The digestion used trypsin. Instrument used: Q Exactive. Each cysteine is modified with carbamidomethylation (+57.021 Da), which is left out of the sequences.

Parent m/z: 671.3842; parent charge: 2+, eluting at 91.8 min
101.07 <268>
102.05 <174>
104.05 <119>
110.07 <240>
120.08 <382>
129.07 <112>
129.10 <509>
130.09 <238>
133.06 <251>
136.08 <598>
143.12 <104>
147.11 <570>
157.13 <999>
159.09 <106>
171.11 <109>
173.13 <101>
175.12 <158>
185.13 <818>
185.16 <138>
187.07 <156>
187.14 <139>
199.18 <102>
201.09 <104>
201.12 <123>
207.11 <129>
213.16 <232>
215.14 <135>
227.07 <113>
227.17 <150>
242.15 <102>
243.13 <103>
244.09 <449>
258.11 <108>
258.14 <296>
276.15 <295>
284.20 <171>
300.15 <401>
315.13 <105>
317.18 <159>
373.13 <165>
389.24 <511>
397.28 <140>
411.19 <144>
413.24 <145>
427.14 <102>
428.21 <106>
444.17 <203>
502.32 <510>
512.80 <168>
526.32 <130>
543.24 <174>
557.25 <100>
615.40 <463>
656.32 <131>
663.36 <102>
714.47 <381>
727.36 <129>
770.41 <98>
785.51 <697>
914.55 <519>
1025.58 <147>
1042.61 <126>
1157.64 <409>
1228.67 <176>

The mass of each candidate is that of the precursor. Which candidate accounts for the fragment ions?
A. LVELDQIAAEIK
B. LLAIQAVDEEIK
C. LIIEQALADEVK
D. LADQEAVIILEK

D, namely LADQEAVIILEK. Matched fragment ions of the b and y series: 4 for A, 4 for B, 3 for C and 16 for D.

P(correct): 99%
What each peak is: 147.11 is y1 | 276.15 is y2 | 389.24 is y3 | 502.32 is y4 | 615.40 is y5 | 714.47 is y6 | 785.51 is y7 | 914.55 is y8 | 1042.61 is y9 | 1157.64 is y10 | 1228.67 is y11 | 185.13 is b2 | 300.15 is b3 | 428.21 is b4 | 557.25 is b5 | 727.36 is b7 | 129.10 is y1-H2O | 130.09 is y1-NH3 | 258.14 is y2-H2O | 1025.58 is y9-NH3 | 512.80 is y9-H2O(2+) | 411.19 is b4-NH3 | 157.13 is a2 | 143.12 is AV-CO internal | 171.11 is AV internal | 185.16 is VI-CO internal | 187.07 is AD internal | 199.18 is II-CO internal | 201.09 is EA internal | 213.16 is VI internal | 215.14 is LE-CO internal | 227.17 is II internal | 243.13 is LE internal | 244.09 is DQ internal | 258.11 is QE internal | 284.20 is AVI internal | 315.13 is ADQ internal | 373.13 is DQE internal | 397.28 is AVII internal | 413.24 is EAVI internal | 444.17 is ADQE internal | 101.07 is immonium Q | 102.05 is immonium E